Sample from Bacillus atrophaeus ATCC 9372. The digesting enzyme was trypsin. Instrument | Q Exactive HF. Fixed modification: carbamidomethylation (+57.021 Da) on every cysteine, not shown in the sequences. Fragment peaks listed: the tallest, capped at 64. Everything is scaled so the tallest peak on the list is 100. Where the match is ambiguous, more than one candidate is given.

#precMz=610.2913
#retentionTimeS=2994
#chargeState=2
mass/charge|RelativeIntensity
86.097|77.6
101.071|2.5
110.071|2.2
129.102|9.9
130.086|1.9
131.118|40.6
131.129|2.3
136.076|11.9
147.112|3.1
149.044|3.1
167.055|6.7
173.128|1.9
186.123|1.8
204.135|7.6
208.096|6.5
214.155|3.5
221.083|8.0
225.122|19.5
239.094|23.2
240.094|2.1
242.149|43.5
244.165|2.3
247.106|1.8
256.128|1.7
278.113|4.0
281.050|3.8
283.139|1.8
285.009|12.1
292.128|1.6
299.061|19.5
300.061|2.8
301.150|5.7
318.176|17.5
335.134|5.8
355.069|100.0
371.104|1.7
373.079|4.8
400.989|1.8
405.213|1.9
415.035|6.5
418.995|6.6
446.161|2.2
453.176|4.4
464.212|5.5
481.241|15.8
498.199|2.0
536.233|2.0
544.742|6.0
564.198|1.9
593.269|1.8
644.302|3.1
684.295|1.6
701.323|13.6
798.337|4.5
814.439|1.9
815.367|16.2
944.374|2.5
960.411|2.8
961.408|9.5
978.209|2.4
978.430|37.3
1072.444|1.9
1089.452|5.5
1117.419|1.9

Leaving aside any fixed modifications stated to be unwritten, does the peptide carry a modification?
No, there is none to report.

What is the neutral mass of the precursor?
M = (m/z − 1.00728) × 2 = 1218.568 Da.

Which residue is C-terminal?
Lysine [K].

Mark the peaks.
86.097,immonium L/I
101.071,immonium Q
129.102,y_1-H2O
130.086,y_1-NH3
136.076,immonium Y
147.112,y_1
186.123,y_2-H2O
204.135,y_2
214.155,a_2
225.122,b_2-NH3
242.149,b_2
278.113,internal-YN
292.128,internal-QY
301.150,y_3-NH3
318.176,y_3
335.134,internal-YNG
405.213,b_3
464.212,y_4-NH3
481.241,y_4
498.199,internal-YNGY
644.302,y_5
684.295,y_6-NH3
701.323,y_6
798.337,y_7-NH3
815.367,y_7
961.408,y_8-NH3
978.430,y_8
1089.452,y_9-NH3

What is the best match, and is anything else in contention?
LQYNGYYNGK
Estimated probability: 0.99

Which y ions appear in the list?
y1, y2, y3, y4, y5, y6, y7 and y8.

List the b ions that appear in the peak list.
b2 and b3.

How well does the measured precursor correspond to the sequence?
Calc. m/z 610.2907, error +0.9 ppm.

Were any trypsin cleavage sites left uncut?
Zero missed sites.